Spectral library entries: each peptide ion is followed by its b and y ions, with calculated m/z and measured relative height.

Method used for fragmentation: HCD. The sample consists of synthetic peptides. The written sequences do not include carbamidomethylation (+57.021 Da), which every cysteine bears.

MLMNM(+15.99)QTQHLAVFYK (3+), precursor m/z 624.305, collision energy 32
147.11,81 [y_1]  245.13,100 [b_2]  310.18,94 [y_2]
439.25,17 [y_7++]  457.24,98 [y_3]  553.80,19 [y_9++]
556.31,33 [y_4]  617.83,15 [y_10++]  622.78,17 [b_10++]
627.35,58 [y_5]  691.35,56 [y_11++]  740.43,35 [y_6]
748.37,67 [y_12++]  813.89,100 [y_13++]  870.43,27 [y_14++]
877.49,62 [y_7]  1005.55,21 [y_8]  1106.60,33 [y_9]
1234.66,23 [y_10]

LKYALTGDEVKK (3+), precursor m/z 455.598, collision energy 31
147.11,87 [y_1]  242.19,28 [b_2]  252.16,6 [y_4++]
275.21,42 [y_2]  309.68,12 [y_5++]  338.19,21 [y_6++]
374.22,5 [b_7++]  374.28,22 [y_3]  388.71,35 [y_7++]
405.25,9 [b_3]  445.25,18 [y_8++]  476.29,26 [b_4]
480.77,20 [y_9++]  503.32,20 [y_4]  562.30,42 [y_10++]
589.37,21 [b_5]  609.84,9 [b_11++]  618.35,31 [y_5]
626.35,49 [y_11++]  675.37,100 [y_6]  776.41,74 [y_7]
862.47,9 [b_8]  889.50,31 [y_8]  960.54,18 [y_9]

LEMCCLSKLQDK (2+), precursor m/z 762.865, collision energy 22
147.11,14 [y_1]  243.13,21 [b_2]  262.14,22 [y_2]
374.17,3 [b_3]  390.20,9 [y_3]  503.28,15 [y_4]
534.21,3 [b_4]  576.28,19 [y_9++]  631.38,5 [y_5]
641.80,100 [y_10++]  689.81,6 [b_11++]  694.24,4 [b_5]
706.32,14 [y_11++]  718.41,17 [y_6]  807.32,6 [b_6]
831.49,7 [y_7]  991.52,10 [y_8]  1022.45,7 [b_8]
1135.53,9 [b_9]  1151.55,11 [y_9]  1263.59,14 [b_10]
1282.60,12 [y_10]  1378.62,17 [b_11]

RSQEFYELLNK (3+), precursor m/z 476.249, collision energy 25
147.11,6 [y_1]  186.60,1 [b_3++]  244.14,5 [b_2]
244.17,2 [y_4++]  251.12,7 [b_4++]  261.16,24 [y_2]
324.66,5 [b_5++]  372.20,19 [b_3]  374.24,20 [y_3]
390.22,10 [y_6++]  406.19,5 [b_6++]  463.75,2 [y_7++]
470.71,2 [b_7++]  487.32,36 [y_4]  501.24,100 [b_4]
616.37,54 [y_5]  648.31,73 [b_5]  779.43,52 [y_6]
811.37,14 [b_6]  926.50,7 [y_7]  940.42,12 [b_7]
1053.50,2 [b_8]

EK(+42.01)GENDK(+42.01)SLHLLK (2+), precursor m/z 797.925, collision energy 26
147.11,22 [y_1]  260.20,23 [y_2]  300.16,31 [b_2]
373.28,20 [y_3]  510.34,29 [y_4]  623.42,7 [y_5]
648.35,31 [y_11++]  668.33,9 [b_11++]  710.46,28 [y_6]
724.87,5 [b_12++]  733.40,21 [y_12++]  880.56,21 [y_7]
995.59,28 [y_8]  1109.63,31 [y_9]  1222.57,5 [b_10]
1238.67,8 [y_10]  1295.70,100 [y_11]  1335.65,7 [b_11]
1448.74,7 [b_12]

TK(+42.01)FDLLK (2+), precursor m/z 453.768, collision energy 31
147.11,39 [y_1]  260.20,30 [y_2]  272.16,46 [b_2]
373.28,26 [y_3]  403.24,16 [y_6++]  419.23,5 [b_3]
488.31,16 [y_4]  534.26,16 [b_4]  635.38,100 [y_5]
647.34,5 [b_5]  805.48,21 [y_6]

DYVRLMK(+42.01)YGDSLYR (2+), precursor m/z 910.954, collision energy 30
175.12,30 [y_1]  279.10,13 [b_2]  338.18,3 [y_2]
378.17,1 [b_3]  474.75,1 [b_7++]  534.27,9 [b_4]
538.30,82 [y_4]  710.35,9 [y_6]  722.37,1 [y_11++]
771.91,5 [y_12++]  778.39,5 [b_6]  853.44,100 [y_13++]
873.41,11 [y_7]  948.50,7 [b_7]  1043.52,9 [y_8]
1111.56,4 [b_8]  1168.58,6 [b_9]  1174.56,11 [y_9]
1283.61,43 [b_10]  1287.64,12 [y_10]  1370.64,5 [b_11]
1483.72,6 [b_12]  1646.79,5 [b_13]

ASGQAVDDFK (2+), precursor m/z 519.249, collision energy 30
147.11,9 [y_1]  159.08,34 [b_2]  294.18,45 [y_2]
312.16,1 [y_5++]  344.16,14 [b_4]  409.21,14 [y_3]
411.70,3 [y_7++]  415.19,6 [b_5]  440.21,1 [y_8++]
483.73,4 [y_9++]  514.26,2 [b_6]  524.24,39 [y_4]
623.30,46 [y_5]  694.34,100 [y_6]  822.40,9 [y_7]
879.42,61 [y_8]  966.45,15 [y_9]

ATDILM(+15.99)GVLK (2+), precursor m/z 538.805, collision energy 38
147.11,36 [y_1]  173.09,49 [b_2]  260.20,49 [y_2]
288.12,58 [b_3]  338.71,3 [y_6++]  359.27,11 [y_3]
395.25,2 [y_7++]  401.20,7 [b_4]  416.29,60 [y_4]
563.32,63 [y_5]  676.41,100 [y_6]  789.49,33 [y_7]
904.52,45 [y_8]  1005.56,4 [y_9]

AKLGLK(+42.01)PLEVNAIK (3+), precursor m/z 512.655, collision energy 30
147.11,6 [y_1]  200.14,11 [b_2]  260.20,4 [y_2]
313.22,11 [b_3]  327.22,16 [b_6++]  331.23,4 [y_3]
370.24,6 [b_4]  375.75,8 [b_7++]  442.27,41 [y_8++]
445.28,10 [y_4]  483.33,14 [b_5]  527.32,9 [y_9++]
544.35,23 [y_5]  653.43,37 [b_6]  668.91,2 [y_12++]
673.39,47 [y_6]  732.96,2 [y_13++]  750.49,1 [b_7]
786.47,19 [y_7]  863.57,5 [b_8]  883.52,100 [y_8]
992.61,2 [b_9]

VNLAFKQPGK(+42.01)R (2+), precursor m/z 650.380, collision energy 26
175.12,23 [y_1]  214.12,48 [b_2]  327.20,48 [b_3]
398.24,45 [b_4]  487.28,24 [y_8++]  499.30,100 [y_4]
543.82,44 [y_9++]  545.31,12 [b_5]  600.85,37 [y_10++]
627.36,65 [y_5]  755.45,47 [y_6]  801.46,27 [b_7]
902.52,72 [y_7]  1086.64,7 [y_9]

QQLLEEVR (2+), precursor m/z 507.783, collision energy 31
175.12,24 [y_1]  257.12,14 [b_2]  274.19,28 [y_2]
323.18,3 [y_5++]  370.21,5 [b_3]  379.72,3 [y_6++]
403.23,36 [y_3]  532.27,94 [y_4]  612.34,3 [b_5]
645.36,89 [y_5]  758.44,100 [y_6]  886.50,7 [y_7]

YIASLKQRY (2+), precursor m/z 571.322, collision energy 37
182.08,4 [y_1]  277.15,18 [b_2]  297.67,2 [y_4++]
338.18,4 [y_2]  348.19,3 [b_3]  354.21,3 [y_5++]
397.73,7 [y_6++]  433.25,11 [y_7++]  466.24,10 [y_3]
480.78,2 [b_8++]  489.79,5 [y_8++]  594.34,20 [y_4]
707.42,13 [y_5]  794.45,33 [y_6]  865.49,100 [y_7]
978.57,9 [y_8]